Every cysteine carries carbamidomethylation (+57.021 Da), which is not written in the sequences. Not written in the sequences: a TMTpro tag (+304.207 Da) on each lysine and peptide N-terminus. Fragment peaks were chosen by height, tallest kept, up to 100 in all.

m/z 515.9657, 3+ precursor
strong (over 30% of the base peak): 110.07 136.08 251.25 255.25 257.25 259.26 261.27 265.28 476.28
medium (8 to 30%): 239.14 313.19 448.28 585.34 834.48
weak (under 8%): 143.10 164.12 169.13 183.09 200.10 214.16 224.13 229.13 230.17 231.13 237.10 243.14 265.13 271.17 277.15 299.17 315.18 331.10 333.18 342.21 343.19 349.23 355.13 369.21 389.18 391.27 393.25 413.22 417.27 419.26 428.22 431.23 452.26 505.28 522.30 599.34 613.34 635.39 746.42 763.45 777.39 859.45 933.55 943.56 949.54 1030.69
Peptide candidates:
  GGGHVAQIYAIR - confident, 99%
Molecular formula: C63[13C]7H113N19[15N]2O18
Monoisotopic mass: 1544.8748 Da
Precursor mass error: +0.3 ppm
Backbone bonds with an ion: 7 of 11
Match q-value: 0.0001
Observed mass: 1544.875 Da
Ions assigned: 110.07 = H immonium | 136.08 = Y immonium | 271.17 = y2-NH3+ | 313.19 = int(AQI) | 342.21 = y3-NH3+ | 391.27 = a2+ | 419.26 = b2+ | 448.28 = a3+ | 476.28 = b3+ | 505.28 = y4-NH3+ | 522.30 = y4+ | 585.34 = a4+ | 613.34 = b4+ | 635.39 = y5+ | 746.42 = y6-NH3+ | 763.45 = y6+ | 834.48 = y7+ | 933.55 = y8+

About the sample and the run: The sample under study is from Cricetulus griseus. The proteins underwent trypsin digestion. Instrument for these spectra: timsTOF Pro.